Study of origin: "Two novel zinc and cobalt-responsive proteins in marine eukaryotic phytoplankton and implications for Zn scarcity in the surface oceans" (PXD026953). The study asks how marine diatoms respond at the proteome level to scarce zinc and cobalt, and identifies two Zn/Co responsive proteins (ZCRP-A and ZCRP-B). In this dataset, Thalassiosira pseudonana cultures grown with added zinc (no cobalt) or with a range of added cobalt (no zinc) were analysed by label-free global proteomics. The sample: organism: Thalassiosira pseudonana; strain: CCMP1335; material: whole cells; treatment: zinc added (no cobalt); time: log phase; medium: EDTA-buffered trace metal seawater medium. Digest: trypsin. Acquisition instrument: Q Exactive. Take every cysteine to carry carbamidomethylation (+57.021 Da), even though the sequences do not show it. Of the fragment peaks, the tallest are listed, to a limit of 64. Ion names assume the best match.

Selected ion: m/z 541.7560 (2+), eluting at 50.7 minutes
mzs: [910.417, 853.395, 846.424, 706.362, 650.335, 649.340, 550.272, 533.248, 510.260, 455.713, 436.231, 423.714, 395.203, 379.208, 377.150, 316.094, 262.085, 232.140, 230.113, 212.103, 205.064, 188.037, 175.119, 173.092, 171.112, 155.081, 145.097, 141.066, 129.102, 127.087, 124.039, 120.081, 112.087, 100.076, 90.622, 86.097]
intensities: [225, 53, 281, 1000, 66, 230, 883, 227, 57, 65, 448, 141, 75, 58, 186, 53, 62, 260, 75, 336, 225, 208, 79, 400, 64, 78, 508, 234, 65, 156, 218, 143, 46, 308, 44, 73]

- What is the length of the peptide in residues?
  It has 11 residues.

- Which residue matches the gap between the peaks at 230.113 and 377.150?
  Subtraction gives 147.037, which matches the residue mass of methionine (M) with oxidation (147.035).

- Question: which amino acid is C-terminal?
  Arginine [R].

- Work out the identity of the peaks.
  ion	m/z
y1+	175.12
y2+	232.14
y3+	379.21
y4+	436.23
y5+	550.27
y6+	649.34
y7+	706.36
y8+	853.40
y9+	910.42
y9++	455.71
b2+	173.09
b3+	230.11
b4+	377.15
y9-CH4SO+	846.42
y9-CH4SO++	423.71
b2-H2O+	155.08
b3-H2O+	212.10
a2+	145.10
int(GM[Oxidation])	205.06
int(GM[Oxidation]G)	262.09
imm R-NH3	112.09
imm F	120.08

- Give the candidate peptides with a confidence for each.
    ATGM[Oxidation]GVNGFGR, confident

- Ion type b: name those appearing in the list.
  b2, b3 and b4.

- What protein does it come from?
  Glyceraldehyde-3-phosphate dehydrogenase (GapC1, B7G5Q1, Phaeodactylum tricornutum), residues 41 to 51; number of other genes with the same peptide: 2.

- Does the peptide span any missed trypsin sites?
  No, none.

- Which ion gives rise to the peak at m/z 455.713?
  At m/z 455.713: y9++, corresponding to the last 9 residues (GMGVNGFGR), charge 2+.